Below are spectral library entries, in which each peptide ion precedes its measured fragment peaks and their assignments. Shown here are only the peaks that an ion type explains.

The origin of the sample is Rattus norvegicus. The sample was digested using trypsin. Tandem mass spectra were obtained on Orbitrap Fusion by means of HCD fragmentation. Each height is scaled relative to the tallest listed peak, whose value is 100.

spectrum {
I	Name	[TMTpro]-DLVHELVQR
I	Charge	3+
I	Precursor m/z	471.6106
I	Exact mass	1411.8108
# m/z	Relative intensity	ion
158.09	4.50	y1-17
175.12	34.38	y1
215.14	4.64	int(EL-28)
225.12	2.11	int(EL-18)
228.13	5.76	int(VQ)
237.13	3.16	int(VH)
239.11	9.75	int(HE-28)
243.13	7.97	int(EL)
249.10	6.52	int(HE-18)
267.11	19.73	int(HE)
286.15	16.32	y2-17
303.18	9.17	y2
305.21	5.31	tag ion
341.22	1.81	int(LVQ)
362.18	8.44	int(HEL-18)
366.18	2.25	int(VHE)
380.19	7.23	int(HEL)
385.22	4.07	y3-17
385.23	13.26	b4^2+
391.22	21.28	y6^2+
402.25	14.54	y3
420.24	100.00	b1
449.75	12.45	b5^2+
479.26	6.99	int(LVHE)
498.30	2.88	y4-17
505.33	15.73	a2
515.33	46.41	y4
533.33	80.62	b2
604.40	16.24	a3
626.36	8.70	y5-18
627.35	2.34	y5-17
632.39	54.88	b3
644.37	58.06	y5
764.40	2.45	y6-17
781.43	35.35	y6
880.50	6.53	y7
993.58	2.36	y8
}
Conf.: 99%

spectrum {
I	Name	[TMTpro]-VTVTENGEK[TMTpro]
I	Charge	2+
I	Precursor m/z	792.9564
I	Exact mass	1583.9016
# m/z	Relative intensity	ion
305.21	55.76	tag ion
376.29	47.80	a1
404.28	100.00	b1
451.32	57.42	y1
487.32	10.16	b2-18
505.33	52.33	b2
576.40	10.42	a3
580.36	9.55	y2
586.39	10.87	b3-18
604.40	40.25	b3
619.37	6.65	y3-18
637.38	31.63	y3
705.45	17.15	b4
734.40	6.05	y4-17
751.43	24.19	y4
783.95	6.74	prec-18^2+
784.45	8.16	prec-17^2+
816.48	6.02	b5-18
834.49	15.96	b5
880.47	16.91	y5
948.53	12.10	b6
981.52	31.61	y6
1005.55	7.69	b7
1080.58	9.86	y7
1134.59	11.64	b8
1181.63	29.17	y8
}
Conf.: 99%